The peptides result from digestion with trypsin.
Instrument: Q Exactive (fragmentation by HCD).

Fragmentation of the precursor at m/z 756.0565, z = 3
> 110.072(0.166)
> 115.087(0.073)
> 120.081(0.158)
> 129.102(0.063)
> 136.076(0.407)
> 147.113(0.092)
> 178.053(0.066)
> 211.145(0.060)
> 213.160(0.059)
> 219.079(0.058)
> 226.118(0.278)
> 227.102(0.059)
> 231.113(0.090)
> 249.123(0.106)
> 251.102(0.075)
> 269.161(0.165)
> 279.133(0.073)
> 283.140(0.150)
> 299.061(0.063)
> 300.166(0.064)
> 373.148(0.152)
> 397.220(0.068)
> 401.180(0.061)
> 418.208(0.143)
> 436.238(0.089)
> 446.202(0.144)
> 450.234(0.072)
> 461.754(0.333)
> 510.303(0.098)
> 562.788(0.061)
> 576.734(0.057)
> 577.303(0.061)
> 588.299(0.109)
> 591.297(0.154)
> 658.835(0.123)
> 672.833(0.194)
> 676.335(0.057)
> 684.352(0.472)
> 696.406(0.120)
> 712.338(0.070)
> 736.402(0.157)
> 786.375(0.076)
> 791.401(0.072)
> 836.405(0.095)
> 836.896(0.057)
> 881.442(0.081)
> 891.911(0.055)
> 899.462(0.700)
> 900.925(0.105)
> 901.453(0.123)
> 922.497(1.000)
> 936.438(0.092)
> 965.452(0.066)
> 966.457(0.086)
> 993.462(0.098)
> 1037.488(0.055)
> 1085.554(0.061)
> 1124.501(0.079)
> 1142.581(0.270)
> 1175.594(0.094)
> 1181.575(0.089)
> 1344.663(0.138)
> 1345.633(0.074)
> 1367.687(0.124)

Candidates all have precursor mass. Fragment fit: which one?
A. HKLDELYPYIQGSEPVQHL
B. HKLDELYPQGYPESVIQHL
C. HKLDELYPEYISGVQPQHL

B = HKLDELYPQGYPESVIQHL. The b and y ion matches total 7 for A, 17 for B and 7 for C.

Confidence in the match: 0.99
Peaks accounted for:
- y8+, 922.50
- b7+, 899.46
- y12++, 684.35
- imm Y, 136.08
- y8++, 461.75
- internal PQ, 226.12
- y10+, 1142.58
- b11++, 672.83
- imm H, 110.07
- y2+, 269.16
- b6+, 736.40
- b10++, 591.30
- internal PQG, 283.14
- internal YPQG, 446.20
- b11+, 1344.66
- y12+, 1367.69
- y6+, 696.41
- y4+, 510.30
- b7-H2O+, 881.44
- b7++, 450.23
- y3+, 397.22
- b9++, 562.79
- y9+, 1085.55
- internal VI, 213.16
- internal PE, 227.10